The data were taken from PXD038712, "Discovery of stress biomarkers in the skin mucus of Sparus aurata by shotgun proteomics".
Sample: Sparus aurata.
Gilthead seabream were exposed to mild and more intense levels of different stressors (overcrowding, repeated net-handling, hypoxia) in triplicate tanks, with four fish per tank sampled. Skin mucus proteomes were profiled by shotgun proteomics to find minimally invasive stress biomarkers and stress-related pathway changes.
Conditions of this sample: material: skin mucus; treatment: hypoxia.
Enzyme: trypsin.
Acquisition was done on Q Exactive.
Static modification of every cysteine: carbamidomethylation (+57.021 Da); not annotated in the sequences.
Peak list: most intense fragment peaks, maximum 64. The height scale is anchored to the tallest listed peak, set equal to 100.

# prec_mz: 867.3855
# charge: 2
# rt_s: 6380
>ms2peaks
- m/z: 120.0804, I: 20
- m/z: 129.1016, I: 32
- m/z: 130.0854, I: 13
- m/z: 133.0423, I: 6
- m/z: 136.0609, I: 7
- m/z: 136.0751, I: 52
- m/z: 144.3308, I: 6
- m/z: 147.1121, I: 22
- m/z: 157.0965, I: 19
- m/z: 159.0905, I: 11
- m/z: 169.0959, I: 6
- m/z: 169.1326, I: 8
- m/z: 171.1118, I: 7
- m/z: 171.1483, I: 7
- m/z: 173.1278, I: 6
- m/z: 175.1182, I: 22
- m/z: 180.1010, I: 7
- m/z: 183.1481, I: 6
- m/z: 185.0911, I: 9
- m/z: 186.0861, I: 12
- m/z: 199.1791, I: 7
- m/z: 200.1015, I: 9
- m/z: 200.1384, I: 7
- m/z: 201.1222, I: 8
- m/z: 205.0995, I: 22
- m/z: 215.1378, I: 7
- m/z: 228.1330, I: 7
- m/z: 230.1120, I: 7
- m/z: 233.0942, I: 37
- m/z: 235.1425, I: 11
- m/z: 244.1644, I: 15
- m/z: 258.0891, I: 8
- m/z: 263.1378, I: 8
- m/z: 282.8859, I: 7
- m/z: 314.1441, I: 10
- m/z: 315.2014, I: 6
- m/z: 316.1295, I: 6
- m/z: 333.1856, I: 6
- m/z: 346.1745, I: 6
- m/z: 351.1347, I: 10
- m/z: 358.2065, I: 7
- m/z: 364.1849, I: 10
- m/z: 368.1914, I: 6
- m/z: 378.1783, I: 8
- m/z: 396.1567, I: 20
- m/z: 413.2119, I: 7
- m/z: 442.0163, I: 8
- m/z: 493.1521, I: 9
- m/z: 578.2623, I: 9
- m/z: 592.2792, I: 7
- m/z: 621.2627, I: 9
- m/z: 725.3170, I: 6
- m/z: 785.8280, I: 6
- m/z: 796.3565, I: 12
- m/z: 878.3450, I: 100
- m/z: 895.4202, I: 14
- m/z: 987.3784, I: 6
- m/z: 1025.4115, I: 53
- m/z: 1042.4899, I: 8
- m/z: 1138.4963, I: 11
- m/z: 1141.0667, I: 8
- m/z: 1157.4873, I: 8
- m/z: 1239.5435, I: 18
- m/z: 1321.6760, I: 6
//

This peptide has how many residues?
Number of residues: 14.

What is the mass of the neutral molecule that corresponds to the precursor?
(m/z − 1.00728) × 2 = 1732.756 Da.

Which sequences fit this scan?
TMYVTLFPCNECAK, probability 99%

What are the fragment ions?
120.08 is immonium F; 129.10 is y1-18; 130.09 is y1-17; 133.04 is immonium C(cam); 136.08 is immonium Y; 147.11 is y1; 200.14 is y2-18; 201.12 is y2-17; 205.10 is a2; 215.14 is TL internal; 233.09 is b2; 235.14 is YV-28 internal; 258.09 is PC internal; 263.14 is YV internal; 346.17 is YVT-18 internal; 364.18 is YVT internal; 378.18 is y3; 396.16 is b3; 578.26 is b5-18; 621.26 is y5; 878.35 is y7; 1025.41 is y8; 1138.50 is y9; 1239.54 is y10